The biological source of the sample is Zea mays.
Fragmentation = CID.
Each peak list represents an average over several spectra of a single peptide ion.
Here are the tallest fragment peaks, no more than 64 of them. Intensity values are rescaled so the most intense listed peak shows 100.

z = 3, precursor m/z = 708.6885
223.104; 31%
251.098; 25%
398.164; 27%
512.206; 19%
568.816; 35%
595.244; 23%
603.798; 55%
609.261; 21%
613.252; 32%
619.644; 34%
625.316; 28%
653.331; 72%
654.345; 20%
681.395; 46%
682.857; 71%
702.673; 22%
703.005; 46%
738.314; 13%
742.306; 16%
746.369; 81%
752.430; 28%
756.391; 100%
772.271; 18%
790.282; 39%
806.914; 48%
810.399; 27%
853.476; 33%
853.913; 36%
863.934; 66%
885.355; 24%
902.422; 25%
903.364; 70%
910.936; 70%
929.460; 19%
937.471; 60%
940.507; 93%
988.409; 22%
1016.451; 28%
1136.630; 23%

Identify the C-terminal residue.
Lysine, written K.

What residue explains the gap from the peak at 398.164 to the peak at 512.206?
The spacing comes out at 114.042. That corresponds to asparagine (N), residue mass 114.043.

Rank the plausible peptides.
SYFNTFGGNPVSTAGGHAVLK
Assignment confidence: very strong, 99%

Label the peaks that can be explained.
mz,ion
223.104,a2
251.098,b2
398.164,b3
512.206,b4
568.816,y12++
595.244,b5-H2O
613.252,b5
625.316,y19+++
654.345,y14++
681.395,y7
682.857,y15++
702.673,parent-H2O+++
703.005,parent-NH3+++
742.306,b6-H2O
752.430,y8
756.391,y16++
806.914,y17++
853.476,y9
863.934,y18++
937.471,y19++
940.507,y10
988.409,b9
1136.630,y12